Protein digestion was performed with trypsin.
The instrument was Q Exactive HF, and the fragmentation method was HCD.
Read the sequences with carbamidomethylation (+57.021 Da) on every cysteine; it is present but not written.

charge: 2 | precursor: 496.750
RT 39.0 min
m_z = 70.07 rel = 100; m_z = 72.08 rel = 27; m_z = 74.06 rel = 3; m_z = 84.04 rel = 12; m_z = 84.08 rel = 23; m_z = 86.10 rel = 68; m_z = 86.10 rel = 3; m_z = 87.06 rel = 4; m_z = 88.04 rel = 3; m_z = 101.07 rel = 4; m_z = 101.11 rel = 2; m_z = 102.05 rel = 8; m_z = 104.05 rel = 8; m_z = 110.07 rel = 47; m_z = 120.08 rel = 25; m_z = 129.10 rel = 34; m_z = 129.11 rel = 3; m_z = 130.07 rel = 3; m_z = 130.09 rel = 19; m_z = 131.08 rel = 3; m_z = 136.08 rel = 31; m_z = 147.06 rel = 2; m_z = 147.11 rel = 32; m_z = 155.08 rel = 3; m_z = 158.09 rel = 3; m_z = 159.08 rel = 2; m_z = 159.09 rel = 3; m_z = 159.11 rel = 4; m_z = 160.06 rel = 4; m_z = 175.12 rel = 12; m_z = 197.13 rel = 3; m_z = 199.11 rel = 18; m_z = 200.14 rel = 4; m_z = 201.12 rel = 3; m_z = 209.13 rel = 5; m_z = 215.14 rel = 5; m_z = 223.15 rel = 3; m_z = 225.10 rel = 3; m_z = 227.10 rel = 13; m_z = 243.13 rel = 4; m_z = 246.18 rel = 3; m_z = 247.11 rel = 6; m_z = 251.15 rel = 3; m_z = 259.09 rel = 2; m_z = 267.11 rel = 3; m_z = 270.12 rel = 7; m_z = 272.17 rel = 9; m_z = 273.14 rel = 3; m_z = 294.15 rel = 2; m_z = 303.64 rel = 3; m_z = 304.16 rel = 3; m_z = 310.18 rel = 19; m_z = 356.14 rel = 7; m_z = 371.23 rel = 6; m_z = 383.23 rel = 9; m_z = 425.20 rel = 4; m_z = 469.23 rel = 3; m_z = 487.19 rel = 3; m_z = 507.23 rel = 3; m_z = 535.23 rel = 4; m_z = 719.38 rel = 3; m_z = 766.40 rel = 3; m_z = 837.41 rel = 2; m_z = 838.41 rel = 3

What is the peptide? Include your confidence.
PEELVDYK
How sure: secure

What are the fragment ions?
- immonium P, 70.07
- immonium V, 72.08
- immonium E-H2O, 84.04
- immonium K-NH3, 84.08
- immonium L/I, 86.10
- immonium D, 88.04
- immonium K, 101.11
- immonium E, 102.05
- y1-H2O, 129.10
- y1-NH3, 130.09
- immonium Y, 136.08
- y1, 147.11
- a2, 199.11
- internal EL-CO, 215.14
- b2, 227.10
- internal EL, 243.13
- internal EE, 259.09
- y2, 310.18
- b3, 356.14
- y3, 425.20
- b4, 469.23
- y6, 766.40